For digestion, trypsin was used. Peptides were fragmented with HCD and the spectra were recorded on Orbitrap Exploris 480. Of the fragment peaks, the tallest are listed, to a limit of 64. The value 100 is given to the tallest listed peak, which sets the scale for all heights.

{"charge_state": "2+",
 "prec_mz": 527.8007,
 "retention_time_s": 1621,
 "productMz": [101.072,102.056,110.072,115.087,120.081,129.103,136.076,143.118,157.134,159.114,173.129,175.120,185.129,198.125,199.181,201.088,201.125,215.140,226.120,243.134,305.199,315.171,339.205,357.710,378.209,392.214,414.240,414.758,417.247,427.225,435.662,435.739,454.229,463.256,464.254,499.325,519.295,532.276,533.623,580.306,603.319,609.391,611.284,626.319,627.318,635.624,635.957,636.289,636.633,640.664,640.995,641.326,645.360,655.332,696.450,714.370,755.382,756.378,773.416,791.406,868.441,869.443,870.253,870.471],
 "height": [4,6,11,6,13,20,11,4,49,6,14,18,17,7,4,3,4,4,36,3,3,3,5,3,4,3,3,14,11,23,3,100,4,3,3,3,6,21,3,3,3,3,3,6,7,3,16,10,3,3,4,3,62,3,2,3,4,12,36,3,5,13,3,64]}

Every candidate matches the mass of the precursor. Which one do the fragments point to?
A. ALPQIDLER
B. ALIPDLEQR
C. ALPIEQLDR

Answer: A (ALPQIDLER). Matching b and y ions: 8 for A, 4 for B and 5 for C.

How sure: 0.99
Matched peaks: imm(Q) (101.072), imm(E) (102.056), a2 (157.134), y1 (175.120), b2 (185.129), int. PQ-28 (198.125), int. LE-28 (215.140), int. PQ (226.120), int. LE (243.134), int. LPQ (339.205), y6-18^2+ (378.209), y3 (417.247), y7-17^2+ (427.225), y7^2+ (435.739), int. PQID (454.229), y4 (532.276), y5 (645.360), y6 (773.416), y7 (870.471)